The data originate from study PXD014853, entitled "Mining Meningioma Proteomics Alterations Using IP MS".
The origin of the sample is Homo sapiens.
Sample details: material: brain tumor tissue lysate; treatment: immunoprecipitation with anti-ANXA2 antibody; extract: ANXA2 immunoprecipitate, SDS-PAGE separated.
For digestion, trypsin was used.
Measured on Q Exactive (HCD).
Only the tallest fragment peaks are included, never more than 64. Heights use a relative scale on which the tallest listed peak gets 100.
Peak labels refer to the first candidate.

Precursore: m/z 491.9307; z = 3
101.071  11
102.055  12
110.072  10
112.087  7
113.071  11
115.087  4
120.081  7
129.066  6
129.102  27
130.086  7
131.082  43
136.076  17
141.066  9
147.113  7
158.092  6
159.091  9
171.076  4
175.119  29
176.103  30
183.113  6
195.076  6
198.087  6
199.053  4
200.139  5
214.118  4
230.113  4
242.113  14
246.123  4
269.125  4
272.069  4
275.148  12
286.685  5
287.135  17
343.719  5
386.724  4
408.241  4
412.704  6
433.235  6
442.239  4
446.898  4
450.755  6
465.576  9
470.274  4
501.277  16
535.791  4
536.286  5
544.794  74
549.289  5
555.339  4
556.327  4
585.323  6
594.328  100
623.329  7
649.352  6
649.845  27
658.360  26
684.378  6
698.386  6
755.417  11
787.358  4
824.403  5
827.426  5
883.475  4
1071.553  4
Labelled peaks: 101.07 imm(Q), 102.06 imm(E), 112.09 imm(R-NH3), 131.08 a1, 158.09 y1-NH3, 175.12 y1, 230.11 internal-TQ, 269.13 b2-H2O, 286.69 y4^2, 287.14 b2, 386.72 y6^2, 442.24 y7-NH3^2, 450.76 y7^2, 501.28 y8^2, 535.79 y9-H2O^2, 536.29 y9-NH3^2, 544.79 y9^2, 555.34 y4-NH3, 585.32 y10-H2O^2, 594.33 y10^2, 649.35 y11-H2O^2, 649.85 y11-NH3^2, 658.36 y11^2, 684.38 y5-NH3, 755.42 y6-NH3, 883.48 y7-NH3, 1071.55 y9-NH3
Rank 1: (+57.02)-TQVSTQAEQLRR
ID confidence: probable
Alternatives: none
Modified residues: carbamidomethylation on the N-terminus
Molecular formula: C59H104N22O22
Calculated monoisotopic mass: 1472.7696 Da
Bonds covered: 8 of 11
Taxon: Homo sapiens